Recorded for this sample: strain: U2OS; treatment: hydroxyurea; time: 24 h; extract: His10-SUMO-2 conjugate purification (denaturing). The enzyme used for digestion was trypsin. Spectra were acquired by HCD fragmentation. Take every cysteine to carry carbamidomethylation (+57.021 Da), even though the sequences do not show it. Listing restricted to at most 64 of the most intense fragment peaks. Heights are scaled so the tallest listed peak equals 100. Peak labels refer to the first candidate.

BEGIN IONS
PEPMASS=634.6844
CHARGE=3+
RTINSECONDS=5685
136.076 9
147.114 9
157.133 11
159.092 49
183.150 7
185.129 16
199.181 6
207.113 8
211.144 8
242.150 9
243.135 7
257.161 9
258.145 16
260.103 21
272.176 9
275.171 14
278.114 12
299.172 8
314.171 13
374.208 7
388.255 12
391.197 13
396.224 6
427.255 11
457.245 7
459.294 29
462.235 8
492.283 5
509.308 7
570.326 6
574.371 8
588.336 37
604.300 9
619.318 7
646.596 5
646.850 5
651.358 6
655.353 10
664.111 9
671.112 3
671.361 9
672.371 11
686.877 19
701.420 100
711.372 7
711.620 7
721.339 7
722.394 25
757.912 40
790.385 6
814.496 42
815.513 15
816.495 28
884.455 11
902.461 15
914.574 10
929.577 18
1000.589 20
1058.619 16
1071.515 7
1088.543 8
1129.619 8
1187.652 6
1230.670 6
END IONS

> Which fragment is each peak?
- y6, 701.42
- W immonium, 159.09
- y7, 814.50
- y5, 588.34
- y4, 459.29
- y8, 1000.59
- b2, 185.13
- y2-NH3, 258.15
- b8, 902.46
- y2, 275.17
- LEA internal, 314.17
- y3, 388.26
- ILEA internal, 427.26
- b8-H2O, 884.46
- b6, 672.37
- a2, 157.13
- b6-NH3, 655.35
- Y immonium, 136.08
- y2-H2O, 257.16
- IQ internal, 242.15
- PLYTE internal, 604.30
- y1, 147.11
- PL internal, 211.14
- b9, 1088.54
- b3, 299.17
- y9, 1129.62
- LE internal, 243.14
- b9-NH3, 1071.52
- b5, 509.31
- PL-CO internal, 183.15
- PLY internal, 374.21
- b4, 396.22
- y10, 1230.67
- y5-H2O, 570.33
- b5-NH3, 492.28

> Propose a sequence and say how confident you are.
{"LANPLYTEWILEAIQK": "99%"}